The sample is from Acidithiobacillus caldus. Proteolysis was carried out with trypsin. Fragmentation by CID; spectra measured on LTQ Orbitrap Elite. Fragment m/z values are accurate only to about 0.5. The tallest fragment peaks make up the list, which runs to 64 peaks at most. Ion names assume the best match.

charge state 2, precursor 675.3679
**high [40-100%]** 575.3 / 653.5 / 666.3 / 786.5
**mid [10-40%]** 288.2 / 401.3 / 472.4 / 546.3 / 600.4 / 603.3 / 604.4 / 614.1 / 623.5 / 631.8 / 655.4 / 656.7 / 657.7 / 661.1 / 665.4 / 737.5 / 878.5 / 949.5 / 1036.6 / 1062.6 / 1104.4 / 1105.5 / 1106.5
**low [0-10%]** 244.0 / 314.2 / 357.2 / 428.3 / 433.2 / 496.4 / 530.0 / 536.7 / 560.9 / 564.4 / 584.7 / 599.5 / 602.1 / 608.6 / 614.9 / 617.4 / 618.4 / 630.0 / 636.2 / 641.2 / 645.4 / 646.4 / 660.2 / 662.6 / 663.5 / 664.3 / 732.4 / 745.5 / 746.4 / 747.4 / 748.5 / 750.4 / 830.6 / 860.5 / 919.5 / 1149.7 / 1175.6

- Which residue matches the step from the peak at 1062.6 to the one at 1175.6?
  Gap 113.0: leucine or isoleucine (L/I), residue mass 113.1.

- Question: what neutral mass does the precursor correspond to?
  Neutral mass = 2 × (m/z − 1.00728) = 1348.721 Da.

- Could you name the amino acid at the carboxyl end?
  The residue is arginine (R).

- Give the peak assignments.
  288.2  y2 +LR
472.4  y4 +AI
600.4  y5 +Q
786.5  y6 +W
949.5  y7 +Y
1036.6  y8 +S
1149.7  y9 +L
575.3  y9^2+
314.2  b3 +AEL
564.4  b5 +SY
750.4  b6 +W
878.5  b7 +Q
1062.6  b9 +AI
1175.6  b10 +L
546.3  b5-H2O
732.4  b6-H2O
860.5  b7-H2O
401.3  b4 or y3
666.3  precursor-H2O^2+

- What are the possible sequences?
  AELSYWQAILR
Confidence in the match: 0.99

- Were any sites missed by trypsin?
  Zero.

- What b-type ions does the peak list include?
  b3, b5, b6, b7, b9 and b10.